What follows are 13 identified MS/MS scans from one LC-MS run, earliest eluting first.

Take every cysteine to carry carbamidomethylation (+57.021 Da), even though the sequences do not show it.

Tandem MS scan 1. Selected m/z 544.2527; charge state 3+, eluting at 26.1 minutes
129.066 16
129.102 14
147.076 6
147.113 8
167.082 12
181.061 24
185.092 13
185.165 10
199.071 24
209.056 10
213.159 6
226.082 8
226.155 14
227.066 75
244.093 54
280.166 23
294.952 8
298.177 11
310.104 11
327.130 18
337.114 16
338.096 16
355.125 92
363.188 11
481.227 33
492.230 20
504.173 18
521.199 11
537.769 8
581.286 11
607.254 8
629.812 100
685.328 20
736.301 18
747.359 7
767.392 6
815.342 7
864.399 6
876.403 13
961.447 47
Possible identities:
1. EDQPSLPKEDESEK | 99%
Explained peaks:
129.066 16 ?
129.102 14 y1-H2O
147.076 6 ?
147.113 8 y1
167.082 12 internal PS-H2O
181.061 24 ?
185.092 13 internal PS
185.165 10 ?
199.071 24 ?
209.056 10 ?
213.159 6 ?
226.082 8 ?
226.155 14 internal PK
227.066 75 b2-H2O
244.093 54 internal DQ
280.166 23 internal PSL-H2O
294.952 8 ?
298.177 11 internal PSL
310.104 11 ?
327.130 18 ?
337.114 16 ?
338.096 16 ?
355.125 92 b3-H2O
363.188 11 y3
481.227 33 y8^2+
492.230 20 y4
504.173 18 ?
521.199 11 ?
537.769 8 y9^2+
581.286 11 y10^2+
607.254 8 y5
629.812 100 y11^2+
685.328 20 y12-NH3^2+
736.301 18 y6
747.359 7 ?
767.392 6 ?
815.342 7 ?
864.399 6 y7
876.403 13 ?
961.447 47 y8

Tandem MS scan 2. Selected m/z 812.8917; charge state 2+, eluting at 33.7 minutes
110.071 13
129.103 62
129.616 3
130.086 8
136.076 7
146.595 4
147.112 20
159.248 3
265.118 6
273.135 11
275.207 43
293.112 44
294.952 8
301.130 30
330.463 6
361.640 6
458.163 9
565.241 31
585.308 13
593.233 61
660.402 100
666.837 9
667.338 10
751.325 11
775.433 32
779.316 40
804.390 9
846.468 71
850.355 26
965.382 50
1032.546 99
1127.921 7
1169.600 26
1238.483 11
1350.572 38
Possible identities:
1. YEYHWADGTNIKK | 99%
Explained peaks:
110.071 13 Imm-H
129.103 62 y1-H2O
129.616 3 ?
130.086 8 y1-NH3
136.076 7 Imm-Y
146.595 4 ?
147.112 20 y1
159.248 3 ?
265.118 6 a2
273.135 11 internal YH-CO
275.207 43 y2
293.112 44 b2
294.952 8 ?
301.130 30 internal YH
330.463 6 ?
361.640 6 ?
458.163 9 ?
565.241 31 a4
585.308 13 y10^2+
593.233 61 b4
660.402 100 y6
666.837 9 y11^2+
667.338 10 y11^2+ isotope
751.325 11 ?
775.433 32 y7
779.316 40 b5
804.390 9 precursor-NH3^2+
846.468 71 y8
850.355 26 b6
965.382 50 b7
1032.546 99 y9
1127.921 7 ?
1169.600 26 y10
1238.483 11 ?
1350.572 38 b11

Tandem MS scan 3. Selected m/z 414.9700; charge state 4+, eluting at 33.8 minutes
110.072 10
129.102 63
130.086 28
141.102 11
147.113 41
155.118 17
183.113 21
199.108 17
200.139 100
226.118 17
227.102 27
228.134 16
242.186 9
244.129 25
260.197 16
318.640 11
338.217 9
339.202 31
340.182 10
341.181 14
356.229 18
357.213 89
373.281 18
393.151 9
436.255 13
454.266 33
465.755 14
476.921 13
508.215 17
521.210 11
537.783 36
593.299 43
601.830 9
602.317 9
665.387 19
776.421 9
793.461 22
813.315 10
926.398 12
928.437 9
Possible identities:
1. KN[Deamidated]IPEGSHQYELLK | 99%
Explained peaks:
110.072 10 Imm-H
129.102 63 y1-H2O
130.086 28 y1-NH3
141.102 11 ?
147.113 41 y1
155.118 17 ?
183.113 21 ?
199.108 17 ?
200.139 100 ?
226.118 17 b2-H2O
227.102 27 b2-NH3
228.134 16 ?
242.186 9 y2-H2O
244.129 25 b2
260.197 16 y2
318.640 11 ?
338.217 9 ?
339.202 31 b3-H2O
340.182 10 ?
341.181 14 ?
356.229 18 ?
357.213 89 b3
373.281 18 y3
393.151 9 ?
436.255 13 b4-H2O
454.266 33 b4
465.755 14 y7^2+
476.921 13 ?
508.215 17 internal PEGSH
521.210 11 ?
537.783 36 y9^2+
593.299 43 y10-H2O^2+
601.830 9 ?
602.317 9 ?
665.387 19 y5
776.421 9 y6-NH3
793.461 22 ?
813.315 10 ?
926.398 12 ?
928.437 9 ?

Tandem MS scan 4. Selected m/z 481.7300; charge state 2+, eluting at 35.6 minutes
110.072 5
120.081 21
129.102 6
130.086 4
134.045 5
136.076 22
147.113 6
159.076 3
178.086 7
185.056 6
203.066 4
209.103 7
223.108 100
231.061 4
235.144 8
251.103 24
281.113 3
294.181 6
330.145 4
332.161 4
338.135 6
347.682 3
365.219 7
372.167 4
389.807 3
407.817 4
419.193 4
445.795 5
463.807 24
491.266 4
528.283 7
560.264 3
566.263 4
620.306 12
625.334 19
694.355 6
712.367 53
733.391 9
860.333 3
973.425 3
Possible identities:
1. SYSPYAFK | 90%
Explained peaks:
110.072 5 ?
120.081 21 Imm-F
129.102 6 y1-H2O
130.086 4 y1-NH3
134.045 5 ?
136.076 22 Imm-Y
147.113 6 y1
159.076 3 ?
178.086 7 ?
185.056 6 ?
203.066 4 ?
209.103 7 ?
223.108 100 a2
231.061 4 ?
235.144 8 ?
251.103 24 b2
281.113 3 ?
294.181 6 y2
330.145 4 ?
332.161 4 internal PYA
338.135 6 b3
347.682 3 y6-H2O^2+
365.219 7 y3
372.167 4 ?
389.807 3 ?
407.817 4 ?
419.193 4 internal SPYA
445.795 5 ?
463.807 24 ?
491.266 4 ?
528.283 7 y4
560.264 3 ?
566.263 4 ?
620.306 12 ?
625.334 19 y5
694.355 6 y6-H2O
712.367 53 y6
733.391 9 ?
860.333 3 ?
973.425 3 ?

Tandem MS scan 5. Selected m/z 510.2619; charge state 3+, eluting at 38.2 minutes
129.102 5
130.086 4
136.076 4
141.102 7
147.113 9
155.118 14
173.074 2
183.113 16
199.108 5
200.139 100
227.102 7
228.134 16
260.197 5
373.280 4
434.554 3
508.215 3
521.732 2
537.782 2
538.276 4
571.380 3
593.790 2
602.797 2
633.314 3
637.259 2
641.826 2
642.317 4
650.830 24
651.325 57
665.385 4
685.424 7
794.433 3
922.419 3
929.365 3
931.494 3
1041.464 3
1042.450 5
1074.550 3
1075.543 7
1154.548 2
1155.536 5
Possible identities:
1. NIPEGSHQ[Deamidated]YELLK | 99%
Explained peaks:
129.102 5 y1-H2O
130.086 4 y1-NH3
136.076 4 Imm-Y
141.102 7 ?
147.113 9 y1
155.118 14 ?
173.074 2 ?
183.113 16 ?
199.108 5 internal PE-CO
200.139 100 a2
227.102 7 internal PE
228.134 16 b2
260.197 5 y2
373.280 4 y3
434.554 3 y11^3+
508.215 3 internal PEGSH
521.732 2 ?
537.782 2 ?
538.276 4 y9^2+
571.380 3 ?
593.790 2 y10-H2O^2+
602.797 2 y10^2+
633.314 3 ?
637.259 2 internal PEGSHQ[Deamidated]
641.826 2 ?
642.317 4 y11-H2O^2+
650.830 24 ?
651.325 57 y11^2+
665.385 4 y5
685.424 7 ?
794.433 3 y6
922.419 3 ?
929.365 3 ?
931.494 3 y7
1041.464 3 ?
1042.450 5 ?
1074.550 3 ?
1075.543 7 y9
1154.548 2 ?
1155.536 5 ?

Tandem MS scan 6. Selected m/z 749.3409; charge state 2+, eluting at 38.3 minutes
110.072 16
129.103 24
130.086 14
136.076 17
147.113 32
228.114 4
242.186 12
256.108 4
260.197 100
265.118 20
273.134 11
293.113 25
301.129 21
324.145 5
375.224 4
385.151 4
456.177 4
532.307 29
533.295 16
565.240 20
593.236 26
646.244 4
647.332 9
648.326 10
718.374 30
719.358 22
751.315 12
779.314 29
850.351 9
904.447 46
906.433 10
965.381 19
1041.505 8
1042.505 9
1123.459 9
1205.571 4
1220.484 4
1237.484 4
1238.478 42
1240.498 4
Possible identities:
1. YEYHWADGTN[Deamidated]IK | 90%
Explained peaks:
110.072 16 Imm-H
129.103 24 y1-H2O
130.086 14 y1-NH3
136.076 17 Imm-Y
147.113 32 y1
228.114 4 ?
242.186 12 y2-H2O
256.108 4 ?
260.197 100 y2
265.118 20 a2
273.134 11 internal YH-CO
293.113 25 b2
301.129 21 internal YH
324.145 5 internal HW
375.224 4 y3
385.151 4 ?
456.177 4 b3
532.307 29 ?
533.295 16 y5
565.240 20 a4
593.236 26 b4
646.244 4 ?
647.332 9 ?
648.326 10 y6
718.374 30 ?
719.358 22 y7
751.315 12 ?
779.314 29 b5
850.351 9 b6
904.447 46 ?
906.433 10 ?
965.381 19 b7
1041.505 8 ?
1042.505 9 y9
1123.459 9 b9
1205.571 4 y10
1220.484 4 b10-H2O
1237.484 4 ?
1238.478 42 b10
1240.498 4 ?

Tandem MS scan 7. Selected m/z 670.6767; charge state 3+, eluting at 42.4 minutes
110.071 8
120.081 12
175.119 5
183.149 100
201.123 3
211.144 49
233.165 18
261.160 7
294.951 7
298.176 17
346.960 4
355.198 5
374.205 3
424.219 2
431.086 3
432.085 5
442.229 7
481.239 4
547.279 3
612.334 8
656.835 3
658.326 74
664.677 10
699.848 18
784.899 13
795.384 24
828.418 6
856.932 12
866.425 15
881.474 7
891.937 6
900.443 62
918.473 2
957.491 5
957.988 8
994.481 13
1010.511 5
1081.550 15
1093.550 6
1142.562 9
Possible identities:
1. PLSGSGISAFVQAHPSNGQR | 99%
Explained peaks:
110.071 8 Imm-H
120.081 12 Imm-F
175.119 5 y1
183.149 100 a2
201.123 3 internal LS
211.144 49 b2
233.165 18 ?
261.160 7 ?
294.951 7 ?
298.176 17 b3
346.960 4 ?
355.198 5 b4
374.205 3 ?
424.219 2 b5-H2O
431.086 3 ?
432.085 5 ?
442.229 7 b5
481.239 4 b6-H2O
547.279 3 y10^2+
612.334 8 b7
656.835 3 ?
658.326 74 y6
664.677 10 precursor-H2O^3+
699.848 18 y13^2+
784.899 13 y15^2+
795.384 24 y7
828.418 6 y16^2+
856.932 12 y17^2+
866.425 15 y8
881.474 7 ?
891.937 6 y18-NH3^2+
900.443 62 y18^2+
918.473 2 ?
957.491 5 ?
957.988 8 ?
994.481 13 y9
1010.511 5 ?
1081.550 15 ?
1093.550 6 y10
1142.562 9 ?

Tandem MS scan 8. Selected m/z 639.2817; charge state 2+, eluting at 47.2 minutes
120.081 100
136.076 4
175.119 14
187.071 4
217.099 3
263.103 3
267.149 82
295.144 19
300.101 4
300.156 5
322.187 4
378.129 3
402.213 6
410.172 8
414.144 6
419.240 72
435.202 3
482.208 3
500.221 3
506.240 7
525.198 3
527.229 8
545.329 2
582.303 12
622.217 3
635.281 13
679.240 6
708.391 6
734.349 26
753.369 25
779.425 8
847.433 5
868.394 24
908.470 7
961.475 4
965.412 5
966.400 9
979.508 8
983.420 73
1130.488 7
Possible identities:
1. FFDDNGYPFR | 99%
Explained peaks:
120.081 100 Imm-F
136.076 4 Imm-Y
175.119 14 y1
187.071 4 ?
217.099 3 ?
263.103 3 internal FD
267.149 82 a2
295.144 19 b2
300.101 4 ?
300.156 5 ?
322.187 4 y2
378.129 3 internal FDD
402.213 6 y3-NH3
410.172 8 b3
414.144 6 ?
419.240 72 y3
435.202 3 ?
482.208 3 ?
500.221 3 ?
506.240 7 ?
525.198 3 b4
527.229 8 ?
545.329 2 ?
582.303 12 y4
622.217 3 b5-NH3
635.281 13 ?
679.240 6 b6-NH3
708.391 6 ?
734.349 26 ?
753.369 25 y6
779.425 8 ?
847.433 5 ?
868.394 24 y7
908.470 7 ?
961.475 4 ?
965.412 5 y8-H2O
966.400 9 y8-NH3
979.508 8 ?
983.420 73 y8
1130.488 7 y9

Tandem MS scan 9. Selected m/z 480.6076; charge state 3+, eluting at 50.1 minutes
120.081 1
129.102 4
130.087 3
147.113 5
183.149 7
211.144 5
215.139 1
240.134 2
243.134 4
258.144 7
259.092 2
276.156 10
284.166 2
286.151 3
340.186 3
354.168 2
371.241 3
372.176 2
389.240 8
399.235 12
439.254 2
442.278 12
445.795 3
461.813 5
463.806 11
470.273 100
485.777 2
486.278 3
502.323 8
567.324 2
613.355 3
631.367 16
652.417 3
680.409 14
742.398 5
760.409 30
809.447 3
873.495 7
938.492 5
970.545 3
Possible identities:
1. RELAPLQ[Deamidated]ELIEK | 99%
Explained peaks:
120.081 1 ?
129.102 4 y1-H2O
130.087 3 y1-NH3
147.113 5 y1
183.149 7 internal PL-CO
211.144 5 internal PL
215.139 1 internal EL-CO
240.134 2 ?
243.134 4 internal EL
258.144 7 y2-H2O
259.092 2 internal Q[Deamidated]E
276.156 10 y2
284.166 2 b5^2+
286.151 3 b2
340.186 3 internal PLQ[Deamidated]
354.168 2 internal LQ[Deamidated]E-H2O
371.241 3 a3
372.176 2 internal LQ[Deamidated]E
389.240 8 y3
399.235 12 b3
439.254 2 ?
442.278 12 a4
445.795 3 ?
461.813 5 ?
463.806 11 ?
470.273 100 b4
485.777 2 y8^2+
486.278 3 ?
502.323 8 y4
567.324 2 b5
613.355 3 y5-H2O
631.367 16 y5
652.417 3 a6
680.409 14 b6
742.398 5 y6-H2O
760.409 30 y6
809.447 3 b7
873.495 7 y7
938.492 5 b8
970.545 3 y8

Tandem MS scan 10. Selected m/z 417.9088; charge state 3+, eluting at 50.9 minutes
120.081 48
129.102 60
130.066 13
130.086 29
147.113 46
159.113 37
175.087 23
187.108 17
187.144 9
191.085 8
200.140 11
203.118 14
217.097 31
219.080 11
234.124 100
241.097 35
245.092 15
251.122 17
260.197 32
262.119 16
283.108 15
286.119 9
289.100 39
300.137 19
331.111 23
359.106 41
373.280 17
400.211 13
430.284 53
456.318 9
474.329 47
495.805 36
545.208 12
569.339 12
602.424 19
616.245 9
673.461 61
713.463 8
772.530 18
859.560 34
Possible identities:
1. NFMSVAKTILK | 99%
Explained peaks:
120.081 48 Imm-F
129.102 60 y1-H2O
130.066 13 ?
130.086 29 y1-NH3
147.113 46 y1
159.113 37 internal SV-CO
175.087 23 ?
187.108 17 internal SV
187.144 9 y3^2+
191.085 8 internal MS-CO
200.140 11 internal AK
203.118 14 ?
217.097 31 ?
219.080 11 internal MS
234.124 100 a2
241.097 35 ?
245.092 15 b2-NH3
251.122 17 ?
260.197 32 y2
262.119 16 b2
283.108 15 ?
286.119 9 ?
289.100 39 ?
300.137 19 ?
331.111 23 ?
359.106 41 ?
373.280 17 y3
400.211 13 ?
430.284 53 y8^2+
456.318 9 y4-H2O
474.329 47 y4
495.805 36 y9^2+
545.208 12 ?
569.339 12 y10^2+
602.424 19 y5
616.245 9 ?
673.461 61 y6
713.463 8 ?
772.530 18 y7
859.560 34 y8

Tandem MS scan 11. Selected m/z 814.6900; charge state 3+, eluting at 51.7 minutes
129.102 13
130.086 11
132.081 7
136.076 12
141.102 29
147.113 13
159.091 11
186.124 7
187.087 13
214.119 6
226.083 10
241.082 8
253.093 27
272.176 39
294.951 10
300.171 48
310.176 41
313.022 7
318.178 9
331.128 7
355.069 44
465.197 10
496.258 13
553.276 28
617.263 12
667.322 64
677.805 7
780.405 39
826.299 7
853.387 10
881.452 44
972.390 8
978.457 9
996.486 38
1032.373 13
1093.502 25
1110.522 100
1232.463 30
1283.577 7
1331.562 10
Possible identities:
1. LWSDDNEEENVNDTLNGWYK via the M+1 peak | 90%
Explained peaks:
129.102 13 y1-H2O
130.086 11 y1-NH3
132.081 7 ?
136.076 12 Imm-Y
141.102 29 ?
147.113 13 y1
159.091 11 Imm-W
186.124 7 internal NV-CO
187.087 13 ?
214.119 6 internal NV
226.083 10 ?
241.082 8 ?
253.093 27 ?
272.176 39 a2
294.951 10 ?
300.171 48 b2
310.176 41 y2
313.022 7 ?
318.178 9 ?
331.128 7 internal NDT
355.069 44 ?
465.197 10 ?
496.258 13 y3
553.276 28 y4
617.263 12 b5
667.322 64 y5
677.805 7 ?
780.405 39 y6
826.299 7 ?
853.387 10 ?
881.452 44 y7
972.390 8 ?
978.457 9 ?
996.486 38 y8
1032.373 13 ?
1093.502 25 y9-NH3
1110.522 100 y9
1232.463 30 b10
1283.577 7 ?
1331.562 10 ?

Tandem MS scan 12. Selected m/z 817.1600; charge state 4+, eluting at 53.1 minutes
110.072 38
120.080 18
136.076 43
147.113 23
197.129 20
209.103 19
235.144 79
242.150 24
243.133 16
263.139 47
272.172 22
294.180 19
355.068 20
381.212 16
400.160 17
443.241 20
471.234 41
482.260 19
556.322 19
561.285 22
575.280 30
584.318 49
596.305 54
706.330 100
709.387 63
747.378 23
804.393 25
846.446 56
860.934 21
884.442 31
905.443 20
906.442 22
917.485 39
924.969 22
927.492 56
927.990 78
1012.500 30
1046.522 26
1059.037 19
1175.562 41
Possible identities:
1. VYAHIYHQHFDPVIQLQEEAHLNTSFK via the M+1 peak | 85%
2. none of these | 15%
Explained peaks:
110.072 38 Imm-H
120.080 18 Imm-F
136.076 43 Imm-Y
147.113 23 y1
197.129 20 internal PV
209.103 19 internal AH
235.144 79 a2
242.150 24 internal IQ
243.133 16 ?
263.139 47 b2
272.172 22 ?
294.180 19 y2
355.068 20 ?
381.212 16 y3
400.160 17 internal HFD
443.241 20 a4
471.234 41 b4
482.260 19 y4
556.322 19 a5
561.285 22 ?
575.280 30 b9^2+
584.318 49 b5
596.305 54 y5
706.330 100 b11^2+
709.387 63 y6
747.378 23 b6
804.393 25 b13^2+
846.446 56 y7
860.934 21 b14^2+
884.442 31 b7
905.443 20 ?
906.442 22 ?
917.485 39 y8
924.969 22 b15^2+
927.492 56 y16^2+
927.990 78 y16^2+ isotope
1012.500 30 b8
1046.522 26 y9
1059.037 19 ?
1175.562 41 y10

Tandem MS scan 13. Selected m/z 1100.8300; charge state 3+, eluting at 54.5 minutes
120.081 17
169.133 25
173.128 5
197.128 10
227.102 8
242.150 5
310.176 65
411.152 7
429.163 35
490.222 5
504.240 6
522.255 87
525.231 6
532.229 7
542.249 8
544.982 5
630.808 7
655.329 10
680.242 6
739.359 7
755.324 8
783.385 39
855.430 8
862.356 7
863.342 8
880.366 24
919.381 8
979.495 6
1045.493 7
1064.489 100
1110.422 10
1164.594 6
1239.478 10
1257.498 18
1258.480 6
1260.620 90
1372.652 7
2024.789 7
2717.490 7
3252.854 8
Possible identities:
1. SIDDTSNFDDFPESDILQPVPNTTEPDYK via the M+1 peak | 90%
Explained peaks:
120.081 17 Imm-F
169.133 25 internal PV-CO
173.128 5 a2
197.128 10 internal PV
227.102 8 internal PE
242.150 5 internal LQ
310.176 65 y2
411.152 7 ?
429.163 35 internal PESD
490.222 5 ?
504.240 6 y4-H2O
522.255 87 y4
525.231 6 ?
532.229 7 b5
542.249 8 internal PESDI
544.982 5 ?
630.808 7 y11^2+
655.329 10 internal PESDIL
680.242 6 ?
739.359 7 ?
755.324 8 ?
783.385 39 ?
855.430 8 ?
862.356 7 b8-H2O
863.342 8 b8-NH3
880.366 24 b8
919.381 8 ?
979.495 6 ?
1045.493 7 ?
1064.489 100 y9
1110.422 10 b10
1164.594 6 ?
1239.478 10 b11-H2O
1257.498 18 b11
1258.480 6 ?
1260.620 90 y11
1372.652 7 ?
2024.789 7 ?
2717.490 7 ?
3252.854 8 ?

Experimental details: Species sampled: Homo sapiens. Digested with trypsin. The peptide ions were fragmented by HCD.